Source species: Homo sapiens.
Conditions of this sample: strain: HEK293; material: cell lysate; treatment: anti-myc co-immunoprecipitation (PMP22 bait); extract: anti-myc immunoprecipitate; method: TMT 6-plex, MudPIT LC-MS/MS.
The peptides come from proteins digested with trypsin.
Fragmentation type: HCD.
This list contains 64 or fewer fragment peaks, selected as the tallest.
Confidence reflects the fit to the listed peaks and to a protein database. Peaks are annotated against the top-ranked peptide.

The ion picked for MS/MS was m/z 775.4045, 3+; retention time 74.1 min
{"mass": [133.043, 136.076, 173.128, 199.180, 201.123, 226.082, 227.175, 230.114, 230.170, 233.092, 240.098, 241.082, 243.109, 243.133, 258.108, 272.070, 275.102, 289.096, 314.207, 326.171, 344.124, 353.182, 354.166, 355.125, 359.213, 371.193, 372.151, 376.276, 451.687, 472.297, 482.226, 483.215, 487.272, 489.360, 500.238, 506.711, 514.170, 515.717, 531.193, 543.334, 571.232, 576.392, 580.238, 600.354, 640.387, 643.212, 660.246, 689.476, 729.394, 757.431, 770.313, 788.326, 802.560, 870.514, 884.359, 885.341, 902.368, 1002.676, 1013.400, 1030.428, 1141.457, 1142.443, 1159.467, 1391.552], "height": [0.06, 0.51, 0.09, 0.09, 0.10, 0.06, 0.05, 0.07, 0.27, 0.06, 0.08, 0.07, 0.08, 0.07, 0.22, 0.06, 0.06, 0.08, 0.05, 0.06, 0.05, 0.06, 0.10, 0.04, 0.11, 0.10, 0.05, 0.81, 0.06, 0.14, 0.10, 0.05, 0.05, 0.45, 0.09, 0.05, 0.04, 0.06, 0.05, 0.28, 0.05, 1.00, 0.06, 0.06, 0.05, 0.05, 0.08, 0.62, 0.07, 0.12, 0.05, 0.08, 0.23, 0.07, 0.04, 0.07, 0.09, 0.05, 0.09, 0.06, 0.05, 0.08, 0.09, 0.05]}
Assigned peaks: 376.276 -> y1, 489.360 -> y2, 576.392 -> y3, 689.476 -> y4, 802.560 -> y5, 1002.676 -> y7, 258.108 -> b2, 371.193 -> b3, 500.238 -> b4, 788.326 -> b6, 902.368 -> b7, 1030.428 -> b8, 1159.467 -> b9, 240.098 -> b2-18, 241.082 -> b2-17, 353.182 -> b3-18, 354.166 -> b3-17, 482.226 -> b4-18, 770.313 -> b6-18, 884.359 -> b7-18, 885.341 -> b7-17, 1013.400 -> b8-17, 1141.457 -> b9-18, 1142.443 -> b9-17, 1391.552 -> b11-18, 230.114 -> a2, 173.128 -> int(SL-28), 199.180 -> int(LL-28), 201.123 -> int(SL), 227.175 -> int(LL), 243.109 -> int(QN), 243.133 -> int(EI), 289.096 -> int(C[Carbamidomethyl]Q), 314.207 -> int(SLL), 372.151 -> int(NQE), 133.043 -> Imm-C(cam), 136.076 -> Imm-Y, 230.170 -> cleaved tag
Leading candidate: QEIEC[Carbamidomethyl]QNQEYSLLLSIK[TMT6plex]
Est. probability: 0.99
Elemental formula: C98[13C]4H167N24[15N]O34S; Precursor mass error: -0.7 ppm; Share of listed intensity explained: 77%; Backbone bonds with an ion: 13 of 16; Protein match: Keratin, type I cytoskeletal 9 (KRT9, P35527); Organism: Homo sapiens; Observed mass: 2323.192 Da